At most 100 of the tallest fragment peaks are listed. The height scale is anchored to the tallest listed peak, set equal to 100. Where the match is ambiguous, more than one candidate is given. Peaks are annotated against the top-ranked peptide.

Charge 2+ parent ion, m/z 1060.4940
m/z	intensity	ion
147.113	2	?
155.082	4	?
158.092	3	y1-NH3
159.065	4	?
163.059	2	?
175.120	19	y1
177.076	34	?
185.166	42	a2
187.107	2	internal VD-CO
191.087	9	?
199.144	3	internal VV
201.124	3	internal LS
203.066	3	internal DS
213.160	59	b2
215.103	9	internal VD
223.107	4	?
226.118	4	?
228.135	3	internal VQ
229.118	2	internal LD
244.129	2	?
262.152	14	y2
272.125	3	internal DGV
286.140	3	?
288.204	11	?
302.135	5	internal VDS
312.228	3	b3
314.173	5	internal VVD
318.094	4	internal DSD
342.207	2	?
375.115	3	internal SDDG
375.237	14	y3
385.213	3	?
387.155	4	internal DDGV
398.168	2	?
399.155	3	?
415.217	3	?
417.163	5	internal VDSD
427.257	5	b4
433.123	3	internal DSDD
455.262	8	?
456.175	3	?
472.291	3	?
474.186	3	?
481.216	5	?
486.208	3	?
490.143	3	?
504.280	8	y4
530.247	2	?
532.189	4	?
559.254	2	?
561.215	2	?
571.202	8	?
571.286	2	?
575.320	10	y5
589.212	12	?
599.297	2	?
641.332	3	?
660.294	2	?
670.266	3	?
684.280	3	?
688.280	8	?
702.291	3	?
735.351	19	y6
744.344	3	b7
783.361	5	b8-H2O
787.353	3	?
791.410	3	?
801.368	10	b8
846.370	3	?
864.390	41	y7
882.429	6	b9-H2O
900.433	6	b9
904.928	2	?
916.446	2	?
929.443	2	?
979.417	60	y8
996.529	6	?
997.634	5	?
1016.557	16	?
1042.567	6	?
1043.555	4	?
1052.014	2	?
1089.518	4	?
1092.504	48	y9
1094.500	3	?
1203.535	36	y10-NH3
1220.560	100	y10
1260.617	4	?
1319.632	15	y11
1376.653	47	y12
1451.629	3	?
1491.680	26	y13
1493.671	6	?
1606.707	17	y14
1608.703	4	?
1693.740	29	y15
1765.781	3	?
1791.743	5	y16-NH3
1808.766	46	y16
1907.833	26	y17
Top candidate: IVVDSDDGVQLDEC[Carbamidomethyl]AELSR
ID confidence: 0.99
Alternatives: none
Chemical formula: C86H142N24O36S
Precursor error: -0.2 ppm
Backbone bonds with an ion: 17 of 18
Organism: Streptomyces rimosus
Stretches of unproven order: I1-V2

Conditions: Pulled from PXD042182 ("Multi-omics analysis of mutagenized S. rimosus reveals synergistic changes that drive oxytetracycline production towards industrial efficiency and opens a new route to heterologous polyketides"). The biological source of the sample is Streptomyces rimosus subsp. rimosus. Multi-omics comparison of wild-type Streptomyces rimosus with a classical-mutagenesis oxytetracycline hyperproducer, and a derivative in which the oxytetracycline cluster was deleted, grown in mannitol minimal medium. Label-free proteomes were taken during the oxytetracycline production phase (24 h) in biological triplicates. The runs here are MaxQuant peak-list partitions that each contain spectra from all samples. The sample: material: cells. Proteolysis: trypsin. The instrument was Q Exactive HF. The software merged each recognised isotope cluster into one peak at charge 1.